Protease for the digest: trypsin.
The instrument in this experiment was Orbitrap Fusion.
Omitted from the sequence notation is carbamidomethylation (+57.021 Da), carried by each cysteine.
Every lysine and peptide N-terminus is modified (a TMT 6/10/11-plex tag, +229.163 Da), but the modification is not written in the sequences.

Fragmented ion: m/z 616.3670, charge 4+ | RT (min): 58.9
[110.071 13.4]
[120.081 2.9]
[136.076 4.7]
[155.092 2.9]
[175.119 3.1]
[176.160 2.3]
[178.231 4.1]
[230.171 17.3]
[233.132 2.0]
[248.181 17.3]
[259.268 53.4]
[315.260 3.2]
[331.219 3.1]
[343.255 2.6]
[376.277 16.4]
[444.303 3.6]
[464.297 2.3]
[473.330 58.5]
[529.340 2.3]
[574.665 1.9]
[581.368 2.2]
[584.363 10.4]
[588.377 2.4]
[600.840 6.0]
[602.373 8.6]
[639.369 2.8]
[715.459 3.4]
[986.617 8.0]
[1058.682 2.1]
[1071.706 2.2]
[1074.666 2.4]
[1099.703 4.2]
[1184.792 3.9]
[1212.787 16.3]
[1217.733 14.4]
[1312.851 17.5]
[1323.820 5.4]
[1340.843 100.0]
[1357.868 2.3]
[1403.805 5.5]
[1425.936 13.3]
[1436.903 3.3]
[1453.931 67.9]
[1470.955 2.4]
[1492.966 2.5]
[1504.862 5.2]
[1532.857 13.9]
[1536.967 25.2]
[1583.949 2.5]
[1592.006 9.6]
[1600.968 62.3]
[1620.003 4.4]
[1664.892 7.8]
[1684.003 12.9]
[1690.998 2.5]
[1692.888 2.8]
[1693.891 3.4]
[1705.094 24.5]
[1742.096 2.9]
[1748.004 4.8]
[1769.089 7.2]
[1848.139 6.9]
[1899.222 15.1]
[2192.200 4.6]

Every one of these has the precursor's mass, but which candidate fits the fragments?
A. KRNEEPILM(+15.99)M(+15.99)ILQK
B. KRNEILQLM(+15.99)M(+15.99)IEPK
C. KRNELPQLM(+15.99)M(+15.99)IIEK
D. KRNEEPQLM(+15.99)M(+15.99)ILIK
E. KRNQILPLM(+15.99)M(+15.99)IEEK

The answer is B. b and y ion matches: 2 for A, 11 for B, 3 for C, 2 for D and 1 for E.

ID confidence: 99%
Annotation: 376.277 -> y1; 473.330 -> y2; 602.373 -> y3; 715.459 -> y4; 986.617 -> b4; 1099.703 -> b5; 1212.787 -> b6; 1340.843 -> b7; 1453.931 -> b8; 1600.968 -> b9; 1748.004 -> b10; 584.363 -> y3-H2O; 1323.820 -> b7-NH3; 1436.903 -> b8-NH3; 1536.967 -> b9-CH4SO; 1583.949 -> b9-NH3; 1684.003 -> b10-CH4SO; 1071.706 -> a5; 1184.792 -> a6; 1312.851 -> a7; 1425.936 -> a8; 230.171 -> tag ion